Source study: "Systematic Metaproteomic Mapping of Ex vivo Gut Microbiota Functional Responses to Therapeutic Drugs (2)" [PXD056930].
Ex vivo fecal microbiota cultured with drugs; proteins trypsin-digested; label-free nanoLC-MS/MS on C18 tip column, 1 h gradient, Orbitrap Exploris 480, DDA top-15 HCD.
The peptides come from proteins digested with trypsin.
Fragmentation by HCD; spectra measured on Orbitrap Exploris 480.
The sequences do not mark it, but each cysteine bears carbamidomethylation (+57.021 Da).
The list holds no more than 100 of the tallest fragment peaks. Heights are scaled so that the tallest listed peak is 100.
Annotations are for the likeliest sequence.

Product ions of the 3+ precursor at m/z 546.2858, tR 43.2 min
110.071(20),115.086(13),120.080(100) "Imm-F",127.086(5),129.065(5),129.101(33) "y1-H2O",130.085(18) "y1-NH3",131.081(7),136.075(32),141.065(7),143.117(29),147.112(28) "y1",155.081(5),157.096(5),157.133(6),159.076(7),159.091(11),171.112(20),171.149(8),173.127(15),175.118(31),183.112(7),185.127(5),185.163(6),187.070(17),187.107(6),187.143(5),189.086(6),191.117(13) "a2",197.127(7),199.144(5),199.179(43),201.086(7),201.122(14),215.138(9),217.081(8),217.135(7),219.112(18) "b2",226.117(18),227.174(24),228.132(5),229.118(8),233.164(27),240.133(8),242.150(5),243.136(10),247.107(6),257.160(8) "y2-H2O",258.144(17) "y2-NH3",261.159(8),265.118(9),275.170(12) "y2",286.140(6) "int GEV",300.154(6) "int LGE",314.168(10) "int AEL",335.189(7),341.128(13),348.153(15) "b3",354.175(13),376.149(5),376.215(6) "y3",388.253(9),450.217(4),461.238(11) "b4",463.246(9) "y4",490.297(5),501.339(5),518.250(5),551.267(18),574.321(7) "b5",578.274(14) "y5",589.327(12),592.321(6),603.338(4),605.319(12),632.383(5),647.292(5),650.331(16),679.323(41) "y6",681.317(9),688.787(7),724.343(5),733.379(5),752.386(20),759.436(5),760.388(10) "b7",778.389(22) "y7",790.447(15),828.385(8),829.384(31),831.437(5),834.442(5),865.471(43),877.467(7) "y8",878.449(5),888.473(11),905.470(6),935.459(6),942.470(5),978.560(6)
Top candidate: FAELLGEVVTDSTQK (confident, 99%)
Mods: none; Precursor mass error: +0.0 ppm; Matched intensity: 33%; Bond coverage: 12 of 14; Observed mass: 1635.836 Da